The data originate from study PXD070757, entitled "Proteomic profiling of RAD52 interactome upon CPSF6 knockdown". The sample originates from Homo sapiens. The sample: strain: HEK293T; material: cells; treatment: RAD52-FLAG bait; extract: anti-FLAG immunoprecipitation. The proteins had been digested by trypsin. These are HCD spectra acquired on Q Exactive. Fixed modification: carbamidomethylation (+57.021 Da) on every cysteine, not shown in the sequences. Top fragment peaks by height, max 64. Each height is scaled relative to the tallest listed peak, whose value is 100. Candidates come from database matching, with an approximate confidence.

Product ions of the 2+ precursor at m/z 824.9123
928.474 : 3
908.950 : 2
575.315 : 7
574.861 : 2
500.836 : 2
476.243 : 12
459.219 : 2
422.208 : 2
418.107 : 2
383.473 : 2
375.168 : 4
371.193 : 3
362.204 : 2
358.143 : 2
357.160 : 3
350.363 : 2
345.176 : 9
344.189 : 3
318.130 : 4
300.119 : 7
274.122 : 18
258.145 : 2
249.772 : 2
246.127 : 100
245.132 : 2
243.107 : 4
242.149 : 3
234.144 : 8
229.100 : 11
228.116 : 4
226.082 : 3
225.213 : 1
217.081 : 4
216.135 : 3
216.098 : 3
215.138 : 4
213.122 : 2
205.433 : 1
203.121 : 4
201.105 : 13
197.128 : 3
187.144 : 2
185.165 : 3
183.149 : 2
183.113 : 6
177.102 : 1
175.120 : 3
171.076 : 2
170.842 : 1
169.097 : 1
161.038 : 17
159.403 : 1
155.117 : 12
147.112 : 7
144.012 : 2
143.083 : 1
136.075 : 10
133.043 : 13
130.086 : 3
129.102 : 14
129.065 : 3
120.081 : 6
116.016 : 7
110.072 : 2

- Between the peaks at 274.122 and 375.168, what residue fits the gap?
  The residue matching the gap of 101.046 is threonine (T), residue mass 101.048.

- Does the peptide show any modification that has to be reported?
  No, none.

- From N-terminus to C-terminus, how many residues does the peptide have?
  A total of 14 residues.

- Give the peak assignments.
    129.102 y1-18
  130.086 y1-17
  133.043 a1
  147.112 y1
  187.144 int(IT-28)
  197.128 int(IT-18)
  215.138 int(IT)
  216.098 int(QS)
  216.135 y2-18
  217.081 int(TD)
  234.144 y2
  242.149 int(LQ)
  243.107 int(NQ)
  246.127 a2
  274.122 b2
  300.119 int(TDT-18)
  318.130 int(TDT)
  344.189 y3-18
  345.176 y3-17
  357.160 b3-18
  362.204 y3
  371.193 int(LQE)
  375.168 b3
  459.219 y4-17
  476.243 y4
  575.315 y5
  928.474 y8-17

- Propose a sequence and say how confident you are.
  1. CITDTLQELVNQSK (99%)

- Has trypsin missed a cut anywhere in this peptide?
  Zero missed sites.

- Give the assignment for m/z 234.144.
  You are looking at y2 at m/z 234.144, which corresponds to the last 2 residues (SK), charge 1+.

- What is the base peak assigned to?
  The identity of the m/z 246.127 peak is a2: the first 2 residues (CI), charge 1+, minus CO.

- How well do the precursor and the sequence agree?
  Error -2.3 ppm vs. calculated m/z 824.9142.